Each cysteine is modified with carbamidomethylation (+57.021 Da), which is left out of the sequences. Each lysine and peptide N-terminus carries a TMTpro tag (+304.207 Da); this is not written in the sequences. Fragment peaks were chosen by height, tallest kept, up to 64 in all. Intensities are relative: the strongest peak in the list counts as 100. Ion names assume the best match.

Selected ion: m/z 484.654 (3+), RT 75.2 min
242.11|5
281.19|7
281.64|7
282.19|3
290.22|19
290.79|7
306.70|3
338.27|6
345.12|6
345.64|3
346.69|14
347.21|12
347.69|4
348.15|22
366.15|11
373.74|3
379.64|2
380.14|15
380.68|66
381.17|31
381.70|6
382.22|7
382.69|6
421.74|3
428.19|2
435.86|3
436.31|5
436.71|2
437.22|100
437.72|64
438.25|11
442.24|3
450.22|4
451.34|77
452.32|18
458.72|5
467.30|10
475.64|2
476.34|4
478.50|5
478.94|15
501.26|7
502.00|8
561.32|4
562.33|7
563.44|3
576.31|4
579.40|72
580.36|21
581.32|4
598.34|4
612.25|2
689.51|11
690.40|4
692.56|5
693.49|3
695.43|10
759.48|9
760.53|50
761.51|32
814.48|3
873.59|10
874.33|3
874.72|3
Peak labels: 451.34 (y1) | 579.40 (y2) | 290.22 (y2²⁺) | 692.56 (y3) | 346.69 (y3²⁺) | 576.31 (b3) | 689.51 (b4) | 760.53 (b5) | 380.68 (b5²⁺) | 873.59 (b6) | 437.22 (b6²⁺) | 562.33 (y2-NH3) | 478.94 (precursor-H2O³⁺) | 452.32 (y1 isotope) | 563.44 (y2-NH3 isotope) | 580.36 (y2 isotope) | 690.40 (b4 isotope) | 693.49 (y3 isotope)
What it could be: {"SLALALQK": 0.99}
Mods: only the fixed ones; Explained intensity: 57%; From protein: DUF194, DegV family (KY5_2686c, A0A291Q8F6); Position in protein: 73-80; Organism: Streptomyces formicae; Neutral mass: 1450.940 Da; Stretches of unproven order: S1-A3

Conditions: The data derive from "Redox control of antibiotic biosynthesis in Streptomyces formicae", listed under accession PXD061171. organism=Streptomyces formicae. Experimental condition: material: whole-cell biomass; medium: SFM agar; time: 5 days growth. Cleaved with trypsin. MS instrument: Orbitrap Eclipse | fragmentation: CID. Fragment tolerance: 0.5 m/z.